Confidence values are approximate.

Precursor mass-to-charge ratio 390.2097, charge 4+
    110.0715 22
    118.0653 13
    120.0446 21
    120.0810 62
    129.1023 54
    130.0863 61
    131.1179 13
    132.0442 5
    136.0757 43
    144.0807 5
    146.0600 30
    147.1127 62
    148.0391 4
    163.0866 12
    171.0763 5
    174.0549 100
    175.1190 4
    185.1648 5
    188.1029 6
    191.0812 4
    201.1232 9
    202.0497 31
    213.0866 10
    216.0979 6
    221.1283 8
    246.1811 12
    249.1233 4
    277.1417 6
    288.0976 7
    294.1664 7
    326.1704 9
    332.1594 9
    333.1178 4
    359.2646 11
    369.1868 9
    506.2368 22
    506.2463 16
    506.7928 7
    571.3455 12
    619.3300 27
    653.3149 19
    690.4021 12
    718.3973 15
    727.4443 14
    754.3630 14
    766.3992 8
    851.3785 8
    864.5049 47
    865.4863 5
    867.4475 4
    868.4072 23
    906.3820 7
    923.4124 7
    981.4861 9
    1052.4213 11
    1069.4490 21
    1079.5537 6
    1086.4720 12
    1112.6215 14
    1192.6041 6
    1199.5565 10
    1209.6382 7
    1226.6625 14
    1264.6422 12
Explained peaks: 110.0715 immonium H; 120.0810 immonium F; 129.1023 y1-H2O; 130.0863 y1-NH3; 147.1127 y1; 246.1811 y2; 326.1704 PDL internal; 332.1594 b2; 359.2646 y3; 369.1868 RPD internal; 506.2463 HRPD internal; 571.3455 y5; 727.4443 y6; 864.5049 y7; 1112.6215 y9; 1199.5565 b9; 1209.6382 y10-NH3; 1226.6625 y10
Rank 1: LW[Dioxidation]NTFHRPDLVK
Certainty: probable, 90%
Molecular formula: C72H108N20O19
Intensity explained: 42%
Bonds covered: 8 of 11
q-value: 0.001

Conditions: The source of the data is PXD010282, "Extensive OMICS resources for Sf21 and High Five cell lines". The study's record names Spodoptera frugiperda and Trichoplusia ni. The sample: strain: Sf21; material: cells; extract: tryptic peptides, high pH reversed-phase prefractionated; method: MaxQuant Andromeda peak list, HCD FTMS. Enzymatic digestion was performed using trypsin. The peak lists were processed by MaxQuant, which moves fragments of known charge to their 1+ m/z.